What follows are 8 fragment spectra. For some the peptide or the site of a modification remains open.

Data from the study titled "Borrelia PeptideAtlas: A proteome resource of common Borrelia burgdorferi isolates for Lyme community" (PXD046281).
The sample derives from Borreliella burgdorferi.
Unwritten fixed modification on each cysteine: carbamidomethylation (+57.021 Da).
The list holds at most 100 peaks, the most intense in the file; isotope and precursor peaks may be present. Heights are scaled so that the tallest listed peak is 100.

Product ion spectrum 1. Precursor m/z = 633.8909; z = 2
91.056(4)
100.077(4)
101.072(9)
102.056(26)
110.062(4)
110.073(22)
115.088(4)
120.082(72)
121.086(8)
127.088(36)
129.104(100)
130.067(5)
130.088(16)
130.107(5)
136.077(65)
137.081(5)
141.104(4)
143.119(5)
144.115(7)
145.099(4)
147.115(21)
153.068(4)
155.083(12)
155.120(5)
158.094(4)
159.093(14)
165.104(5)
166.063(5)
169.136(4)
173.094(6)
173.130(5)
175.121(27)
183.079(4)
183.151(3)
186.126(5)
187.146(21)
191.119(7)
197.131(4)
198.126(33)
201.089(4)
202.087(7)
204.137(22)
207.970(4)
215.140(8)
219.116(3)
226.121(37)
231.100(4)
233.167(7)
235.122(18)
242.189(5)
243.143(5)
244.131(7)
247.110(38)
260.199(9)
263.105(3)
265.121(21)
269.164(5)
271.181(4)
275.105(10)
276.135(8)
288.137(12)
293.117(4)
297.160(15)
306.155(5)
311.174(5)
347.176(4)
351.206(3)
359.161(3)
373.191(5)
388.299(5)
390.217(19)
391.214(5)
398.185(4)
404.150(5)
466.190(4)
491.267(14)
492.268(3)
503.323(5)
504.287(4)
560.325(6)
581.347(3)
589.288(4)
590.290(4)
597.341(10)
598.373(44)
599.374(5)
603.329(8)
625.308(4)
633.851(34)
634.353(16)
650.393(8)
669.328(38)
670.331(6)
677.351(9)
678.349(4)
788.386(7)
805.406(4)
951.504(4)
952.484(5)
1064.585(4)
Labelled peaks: none
Likeliest peptide: not identified

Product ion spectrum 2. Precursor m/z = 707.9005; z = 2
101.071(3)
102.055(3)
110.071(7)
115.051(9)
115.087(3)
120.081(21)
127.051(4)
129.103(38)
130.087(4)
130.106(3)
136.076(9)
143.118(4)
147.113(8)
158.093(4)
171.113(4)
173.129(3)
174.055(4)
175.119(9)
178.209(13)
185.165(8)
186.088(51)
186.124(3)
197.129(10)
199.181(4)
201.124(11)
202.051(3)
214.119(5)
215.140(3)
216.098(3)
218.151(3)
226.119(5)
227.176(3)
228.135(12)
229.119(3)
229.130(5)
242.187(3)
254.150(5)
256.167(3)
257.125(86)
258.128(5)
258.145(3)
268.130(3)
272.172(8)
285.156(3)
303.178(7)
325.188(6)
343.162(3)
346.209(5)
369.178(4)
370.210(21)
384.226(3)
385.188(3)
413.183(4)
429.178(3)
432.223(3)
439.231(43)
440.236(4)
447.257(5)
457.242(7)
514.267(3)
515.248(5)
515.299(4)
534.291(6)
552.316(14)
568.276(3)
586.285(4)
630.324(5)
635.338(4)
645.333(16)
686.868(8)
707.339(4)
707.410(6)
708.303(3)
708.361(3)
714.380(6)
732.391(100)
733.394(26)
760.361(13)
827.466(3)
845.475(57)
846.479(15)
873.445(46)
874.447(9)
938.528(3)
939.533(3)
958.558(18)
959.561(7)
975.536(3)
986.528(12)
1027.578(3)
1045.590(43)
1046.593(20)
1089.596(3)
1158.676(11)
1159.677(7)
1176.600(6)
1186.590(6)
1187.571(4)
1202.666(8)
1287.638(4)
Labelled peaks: 129.10 (y1-H2O), 130.09 (y1-NH3), 130.11 (y1-H2O 13C), 147.11 (y1), 201.12 (y2-NH3), 218.15 (y2), 228.14 (a3), 256.17 (internal-AAL), 346.21 (y4), 447.26 (y5), 515.25 (internal-PTSTGA), 534.29 (y6), 635.34 (y7), 707.41 (p^2), 714.38 (y8-H2O), 732.39 (y8), 733.39 (y8 13C), 827.47 (y9-H2O), 845.48 (y9), 846.48 (y9 13C), 958.56 (y10), 959.56 (y10 13C), 1027.58 (y11-H2O), 1045.59 (y11), 1046.59 (y11 13C), 1158.68 (y12), 1159.68 (y12 13C)
Likeliest peptide: (ac)-AAALSIIPTSTGAAK as its M+1 isotope
Confidence in the match: 99%

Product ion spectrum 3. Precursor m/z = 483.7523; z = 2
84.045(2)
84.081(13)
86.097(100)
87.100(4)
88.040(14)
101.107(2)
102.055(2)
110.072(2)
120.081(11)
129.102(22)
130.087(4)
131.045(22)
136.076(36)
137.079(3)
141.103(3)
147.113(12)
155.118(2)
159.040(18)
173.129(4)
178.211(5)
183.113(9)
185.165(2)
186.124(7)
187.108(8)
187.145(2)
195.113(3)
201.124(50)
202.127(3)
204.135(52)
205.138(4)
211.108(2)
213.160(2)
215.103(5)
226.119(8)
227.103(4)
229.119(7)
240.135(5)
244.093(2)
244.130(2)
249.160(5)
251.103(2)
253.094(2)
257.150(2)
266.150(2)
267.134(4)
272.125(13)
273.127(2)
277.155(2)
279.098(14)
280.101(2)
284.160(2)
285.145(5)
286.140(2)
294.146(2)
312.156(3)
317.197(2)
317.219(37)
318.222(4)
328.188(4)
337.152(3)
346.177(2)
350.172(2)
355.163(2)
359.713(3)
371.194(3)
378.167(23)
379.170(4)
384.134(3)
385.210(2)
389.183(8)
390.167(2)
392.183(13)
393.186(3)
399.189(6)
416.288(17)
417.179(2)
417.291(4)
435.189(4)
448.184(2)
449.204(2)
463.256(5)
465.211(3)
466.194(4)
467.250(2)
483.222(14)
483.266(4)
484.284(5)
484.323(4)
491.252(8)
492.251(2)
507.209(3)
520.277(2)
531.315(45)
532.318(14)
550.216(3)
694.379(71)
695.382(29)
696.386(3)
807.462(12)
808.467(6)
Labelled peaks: 84.08 (imm. K-NH3), 86.10 (imm. L/I), 87.10 (imm. L/I 13C), 88.04 (imm. D), 101.11 (imm. K), 129.10 (y1-H2O), 130.09 (y1-NH3), 136.08 (imm. Y), 137.08 (imm. Y 13C), 147.11 (y1), 185.17 (internal-VI-CO), 186.12 (y2-H2O), 187.11 (y2-NH3), 204.14 (y2), 205.14 (y2 13C), 213.16 (internal-VI), 215.10 (internal-DV), 249.16 (internal-LY-CO), 251.10 (internal-YD-CO), 277.16 (internal-LY), 279.10 (internal-YD), 280.10 (internal-YD 13C), 317.22 (y3), 318.22 (y3 13C), 328.19 (internal-DVI), 378.17 (internal-YDV), 379.17 (internal-YDV 13C), 385.21 (internal-DVIG), 392.18 (internal-LYD), 393.19 (internal-LYD 13C), 416.29 (y4), 417.29 (y4 13C), 491.25 (internal-LYDV), 492.25 (internal-LYDV 13C), 531.32 (y5), 532.32 (y5 13C), 694.38 (y6), 695.38 (y6 13C), 696.39 (y6 13C2), 807.46 (y7), 808.47 (y7 13C)
Likeliest peptide: (ac)-DLYDVIGK as its M+2 isotope
Confidence in the match: 90%

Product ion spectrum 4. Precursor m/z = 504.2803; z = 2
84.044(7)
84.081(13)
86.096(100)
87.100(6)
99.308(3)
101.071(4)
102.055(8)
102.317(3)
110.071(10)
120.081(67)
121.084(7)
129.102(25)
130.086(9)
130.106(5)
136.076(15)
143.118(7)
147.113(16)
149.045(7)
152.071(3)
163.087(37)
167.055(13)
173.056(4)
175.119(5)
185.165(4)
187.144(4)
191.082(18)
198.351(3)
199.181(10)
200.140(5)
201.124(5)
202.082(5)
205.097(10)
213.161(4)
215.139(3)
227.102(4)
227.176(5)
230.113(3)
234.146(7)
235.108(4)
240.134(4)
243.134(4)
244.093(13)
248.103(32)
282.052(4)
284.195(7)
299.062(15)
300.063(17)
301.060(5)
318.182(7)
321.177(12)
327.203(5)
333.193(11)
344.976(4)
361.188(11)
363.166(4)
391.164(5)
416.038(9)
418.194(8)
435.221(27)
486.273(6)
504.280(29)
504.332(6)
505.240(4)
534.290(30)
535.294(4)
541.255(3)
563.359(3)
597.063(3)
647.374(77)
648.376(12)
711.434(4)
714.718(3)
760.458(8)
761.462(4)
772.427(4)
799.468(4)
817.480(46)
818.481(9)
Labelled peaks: 84.08 (imm. K-NH3), 86.10 (imm. L/I), 87.10 (imm. L/I 13C), 120.08 (imm. F), 121.08 (imm. F 13C), 129.10 (y1-H2O), 130.09 (y1-NH3), 130.11 (y1-H2O 13C), 147.11 (y1), 185.17 (internal-LV-CO), 199.18 (internal-IL-CO), 202.08 (internal-NS), 213.16 (internal-LV), 227.18 (internal-IL), 234.15 (y2), 284.20 (internal-GIL), 321.18 (y3), 327.20 (internal-LVN), 418.19 (y4-NH3), 435.22 (y4), 534.29 (y5), 535.29 (y5 13C), 647.37 (y6), 648.38 (y6 13C), 760.46 (y7), 761.46 (y7 13C), 799.47 (y8-H2O), 817.48 (y8), 818.48 (y8 13C)
Likeliest peptide: (ac)-FGILVNSSK as its M+1 isotope
Confidence in the match: 90%

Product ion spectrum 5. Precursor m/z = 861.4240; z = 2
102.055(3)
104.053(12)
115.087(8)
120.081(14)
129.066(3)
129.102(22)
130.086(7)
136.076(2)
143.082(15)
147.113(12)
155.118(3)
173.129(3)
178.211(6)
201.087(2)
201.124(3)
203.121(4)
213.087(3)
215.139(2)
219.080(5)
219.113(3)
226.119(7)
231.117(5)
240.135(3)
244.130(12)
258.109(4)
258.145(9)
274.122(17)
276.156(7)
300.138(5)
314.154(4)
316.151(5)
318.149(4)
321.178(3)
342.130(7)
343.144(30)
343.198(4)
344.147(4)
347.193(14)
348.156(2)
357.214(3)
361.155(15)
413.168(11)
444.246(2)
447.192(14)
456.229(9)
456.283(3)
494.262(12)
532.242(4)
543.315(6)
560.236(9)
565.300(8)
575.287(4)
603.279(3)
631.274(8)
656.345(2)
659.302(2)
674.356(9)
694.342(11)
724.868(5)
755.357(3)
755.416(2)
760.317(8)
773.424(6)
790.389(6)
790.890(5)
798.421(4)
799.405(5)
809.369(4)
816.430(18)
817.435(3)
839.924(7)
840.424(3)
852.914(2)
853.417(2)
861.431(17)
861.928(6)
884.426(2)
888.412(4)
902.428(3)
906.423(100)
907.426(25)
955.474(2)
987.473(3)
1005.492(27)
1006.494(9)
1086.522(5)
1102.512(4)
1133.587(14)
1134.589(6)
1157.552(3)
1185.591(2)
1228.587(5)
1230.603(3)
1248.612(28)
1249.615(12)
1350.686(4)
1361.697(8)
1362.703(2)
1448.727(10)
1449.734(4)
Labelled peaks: 102.06 (imm. E), 104.05 (imm. M), 120.08 (imm. F), 129.10 (y1-H2O), 130.09 (y1-NH3), 147.11 (y1), 173.13 (internal-SI-CO), 201.09 (internal-EA), 201.12 (internal-SI), 213.09 (internal-PD), 219.08 (internal-MS), 219.11 (internal-AF), 244.13 (internal-DK), 258.15 (y2-H2O), 276.16 (y2), 316.15 (internal-SID), 342.13 (internal-PDE), 343.20 (internal-DKV), 347.19 (y3), 348.16 (internal-EAF), 357.21 (internal-IDK), 413.17 (internal-PDEA), 444.25 (internal-SIDK), 447.19 (internal-MSID), 456.28 (internal-IDKV), 494.26 (y4), 560.24 (internal-PDEAF), 565.30 (y5), 631.27 (internal-PDEAFA), 694.34 (y6), 724.87 (y13^2), 790.39 (y14^2), 790.89 (y14^2 13C), 809.37 (y7), 888.41 (y8-H2O), 906.42 (y8), 907.43 (y8 13C), 987.47 (y9-H2O), 1005.49 (y9), 1006.49 (y9 13C), 1133.59 (y10), 1134.59 (y10 13C), 1230.60 (y11-H2O), 1248.61 (y11), 1249.62 (y11 13C), 1361.70 (y12), 1362.70 (y12 13C), 1448.73 (y13), 1449.73 (y13 13C)
Likeliest peptide: (ac)-VMSIDKVPDEAFAEK as its M+1 isotope
Confidence in the match: 90%

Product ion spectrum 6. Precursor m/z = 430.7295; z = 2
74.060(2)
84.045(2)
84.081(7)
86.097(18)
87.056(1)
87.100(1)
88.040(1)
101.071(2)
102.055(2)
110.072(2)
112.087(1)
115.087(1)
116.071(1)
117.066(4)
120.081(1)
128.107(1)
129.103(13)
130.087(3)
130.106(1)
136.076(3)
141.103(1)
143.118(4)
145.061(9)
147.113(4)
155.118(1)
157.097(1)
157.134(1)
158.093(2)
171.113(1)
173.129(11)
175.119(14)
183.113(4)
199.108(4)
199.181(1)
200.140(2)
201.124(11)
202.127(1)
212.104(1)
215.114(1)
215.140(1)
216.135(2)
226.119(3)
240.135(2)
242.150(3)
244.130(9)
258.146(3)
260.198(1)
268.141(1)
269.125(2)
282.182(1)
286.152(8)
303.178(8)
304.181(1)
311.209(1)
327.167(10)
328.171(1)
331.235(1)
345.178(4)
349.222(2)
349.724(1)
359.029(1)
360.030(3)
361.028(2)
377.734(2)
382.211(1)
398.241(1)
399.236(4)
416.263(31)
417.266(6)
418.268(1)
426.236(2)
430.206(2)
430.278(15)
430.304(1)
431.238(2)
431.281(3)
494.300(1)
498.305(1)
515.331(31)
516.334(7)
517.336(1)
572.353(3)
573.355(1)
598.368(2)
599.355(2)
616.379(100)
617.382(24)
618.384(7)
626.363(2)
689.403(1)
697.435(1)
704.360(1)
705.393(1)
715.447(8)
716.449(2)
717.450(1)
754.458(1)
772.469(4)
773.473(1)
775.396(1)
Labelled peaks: 84.05 (imm. Q-NH3), 86.10 (imm. L/I), 87.10 (imm. L/I 13C), 101.07 (imm. Q), 112.09 (imm. R-NH3), 158.09 (y1-NH3), 173.13 (internal-SI-CO), 175.12 (y1), 183.11 (internal-SI-H2O), 201.12 (internal-SI), 202.13 (internal-SI 13C), 242.15 (internal-LQ), 286.15 (y2-NH3), 303.18 (y2), 304.18 (y2 13C), 399.24 (y3-NH3), 416.26 (y3), 417.27 (y3 13C), 418.27 (y3 13C2), 598.37 (y5-H2O), 599.36 (y5-NH3), 616.38 (y5), 617.38 (y5 13C), 618.38 (y5 13C2)
Likeliest peptide: (ac)-N(deam)SISLQR
Confidence in the match: 95%

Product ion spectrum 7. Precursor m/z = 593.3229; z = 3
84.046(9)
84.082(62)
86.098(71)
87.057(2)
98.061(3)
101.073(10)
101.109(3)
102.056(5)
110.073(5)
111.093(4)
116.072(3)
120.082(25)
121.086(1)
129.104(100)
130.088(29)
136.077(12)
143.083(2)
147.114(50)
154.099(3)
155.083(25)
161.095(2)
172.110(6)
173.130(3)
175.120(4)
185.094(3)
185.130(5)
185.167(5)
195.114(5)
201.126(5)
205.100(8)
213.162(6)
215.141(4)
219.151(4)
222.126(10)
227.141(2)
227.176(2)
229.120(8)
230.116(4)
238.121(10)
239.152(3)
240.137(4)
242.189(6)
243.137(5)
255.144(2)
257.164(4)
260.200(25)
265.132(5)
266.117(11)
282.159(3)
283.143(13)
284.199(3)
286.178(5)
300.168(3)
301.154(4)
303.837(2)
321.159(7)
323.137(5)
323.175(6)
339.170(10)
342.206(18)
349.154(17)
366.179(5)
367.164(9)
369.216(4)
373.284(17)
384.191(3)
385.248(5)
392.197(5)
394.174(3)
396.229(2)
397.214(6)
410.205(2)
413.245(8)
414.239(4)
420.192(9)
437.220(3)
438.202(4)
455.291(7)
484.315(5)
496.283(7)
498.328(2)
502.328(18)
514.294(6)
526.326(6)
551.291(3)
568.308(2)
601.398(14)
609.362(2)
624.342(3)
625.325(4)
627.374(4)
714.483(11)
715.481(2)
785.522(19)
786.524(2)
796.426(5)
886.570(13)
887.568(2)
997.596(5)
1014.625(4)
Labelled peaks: 84.05 (imm. E-H2O), 84.08 (imm. K-NH3), 86.10 (imm. L/I), 87.06 (imm. N), 101.11 (imm. K), 102.06 (imm. E), 110.07 (imm. H), 129.10 (y1-H2O), 130.09 (y1-NH3), 147.11 (y1), 227.18 (b2), 242.19 (y2-H2O), 260.20 (y2), 342.21 (b3), 373.28 (y3), 455.29 (b4), 601.40 (y5)
Likeliest peptide: IIN(deam)LNN(deam)LEHNLN(deam)LIK
Confidence in the match: 25%
Other possibilities: IIN(deam)LN(deam)NLEHNLN(deam)LIK (25%); IIN(deam)LNNLEHN(deam)LN(deam)LIK (25%); IIN(deam)LN(deam)N(deam)LEHNLNLIK (10%)
The site of the modification is ambiguous.

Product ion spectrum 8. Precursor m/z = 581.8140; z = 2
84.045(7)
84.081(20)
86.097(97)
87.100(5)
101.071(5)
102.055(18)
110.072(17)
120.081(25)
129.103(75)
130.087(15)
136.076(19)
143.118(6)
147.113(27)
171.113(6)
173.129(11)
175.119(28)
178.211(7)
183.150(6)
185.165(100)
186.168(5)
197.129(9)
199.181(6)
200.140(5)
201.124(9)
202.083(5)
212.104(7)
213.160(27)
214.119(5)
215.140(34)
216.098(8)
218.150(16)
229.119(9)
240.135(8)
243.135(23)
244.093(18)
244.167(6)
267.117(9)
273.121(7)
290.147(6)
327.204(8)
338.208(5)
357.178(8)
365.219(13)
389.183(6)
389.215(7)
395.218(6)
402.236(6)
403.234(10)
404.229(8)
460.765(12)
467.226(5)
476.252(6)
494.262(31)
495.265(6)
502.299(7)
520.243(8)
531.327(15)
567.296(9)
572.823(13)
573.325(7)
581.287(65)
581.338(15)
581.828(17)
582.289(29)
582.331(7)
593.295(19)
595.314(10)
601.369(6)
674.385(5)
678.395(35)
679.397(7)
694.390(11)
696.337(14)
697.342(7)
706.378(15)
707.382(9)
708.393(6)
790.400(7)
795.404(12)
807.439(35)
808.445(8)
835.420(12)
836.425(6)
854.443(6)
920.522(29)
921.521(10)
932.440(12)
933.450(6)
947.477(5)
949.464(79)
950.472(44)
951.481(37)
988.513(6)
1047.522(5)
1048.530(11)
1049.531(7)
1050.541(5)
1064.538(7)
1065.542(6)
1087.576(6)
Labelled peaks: 84.05 (imm. E-H2O), 84.08 (imm. K-NH3), 86.10 (imm. L/I), 87.10 (imm. L/I 13C), 101.07 (imm. Q), 102.06 (imm. E), 120.08 (imm. F), 175.12 (y1), 215.14 (a2), 243.14 (b2), 273.12 (y2-NH3), 290.15 (y2), 357.18 (b3), 389.22 (internal-QFL), 395.22 (y6-NH3^2), 467.23 (b4-H2O), 531.33 (y4), 678.40 (y5), 679.40 (y5 13C), 988.51 (b8)
Likeliest peptide: IENQFLKN(deam)R
Confidence in the match: 99%